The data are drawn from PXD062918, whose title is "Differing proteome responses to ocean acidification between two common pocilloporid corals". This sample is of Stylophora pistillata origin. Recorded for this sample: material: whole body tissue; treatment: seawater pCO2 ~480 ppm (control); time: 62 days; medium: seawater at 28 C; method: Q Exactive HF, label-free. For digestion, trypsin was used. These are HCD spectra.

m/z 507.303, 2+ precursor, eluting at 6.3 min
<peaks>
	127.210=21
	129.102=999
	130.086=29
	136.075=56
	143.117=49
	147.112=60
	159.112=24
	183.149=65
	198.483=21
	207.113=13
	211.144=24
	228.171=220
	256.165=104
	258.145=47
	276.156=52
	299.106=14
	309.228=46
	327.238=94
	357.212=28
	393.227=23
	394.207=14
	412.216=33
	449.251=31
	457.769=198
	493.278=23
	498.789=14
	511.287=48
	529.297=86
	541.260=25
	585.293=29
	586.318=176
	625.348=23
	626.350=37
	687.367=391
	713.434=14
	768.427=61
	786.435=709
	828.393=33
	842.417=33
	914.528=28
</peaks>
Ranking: {"VKVTGPGVEK": 0.99}
Modifications: none | Formula: C45H80N12O14 | Share of listed intensity explained: 84% | Bonds covered: 7 of 9 | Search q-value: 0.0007 | Protein match: Filamin-A (Flna, A0A2B4S6V6) | Position in protein: 1000-1009 | Organism: Stylophora pistillata | Observed mass: 1012.591 Da | Stretches of unproven order: P6-V8
Ion assignments: 129.102 = y1-H2O, 130.086 = y1-NH3, 147.112 = y1, 211.144 = b2-NH3, 228.171 = b2, 258.145 = y2-H2O, 276.156 = y2, 309.228 = b3-H2O, 327.238 = b3, 357.212 = y3-H2O, 449.251 = y9-NH3(2+), 457.769 = y9(2+), 498.789 = p-NH3(2+), 511.287 = y5-H2O, 529.297 = y5, 586.318 = y6, 687.367 = y7, 768.427 = y8-H2O, 786.435 = y8, 914.528 = y9